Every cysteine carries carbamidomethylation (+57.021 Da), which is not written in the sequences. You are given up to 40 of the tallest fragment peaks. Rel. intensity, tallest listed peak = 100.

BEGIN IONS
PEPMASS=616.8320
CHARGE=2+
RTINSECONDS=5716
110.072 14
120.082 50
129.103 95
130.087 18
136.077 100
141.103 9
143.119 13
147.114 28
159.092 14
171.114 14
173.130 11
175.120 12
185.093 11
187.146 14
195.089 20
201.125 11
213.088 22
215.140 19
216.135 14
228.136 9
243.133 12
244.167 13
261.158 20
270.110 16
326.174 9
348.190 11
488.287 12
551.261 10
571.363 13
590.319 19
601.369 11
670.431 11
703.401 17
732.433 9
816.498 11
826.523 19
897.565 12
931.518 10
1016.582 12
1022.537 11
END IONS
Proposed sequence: FGPDLIEINSK (confident)
Mods: none
Molecular formula: C56H89N13O18
Precursor error: +3.7 ppm
Share of listed intensity explained: 39%
Bonds covered: 6 of 10
Observed mass: 1231.649 Da
Peak labels:
Imm-F 120.08
y1-H2O+ 129.10
y1-NH3+ 130.09
y1+ 147.11
y2-H2O+ 216.14
int GPD 270.11
int PDL 326.17
y3+ 348.19
y5+ 590.32
y6+ 703.40
y7+ 816.50
y8+ 931.52

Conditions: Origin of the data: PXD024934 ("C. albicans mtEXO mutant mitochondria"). Species sampled: Candida albicans. The sample: material: isolated mitochondria; extract: FASP trypsin digest. Enzyme used for proteolysis: trypsin. Instrument = LTQ Orbitrap Elite; fragmentation = HCD.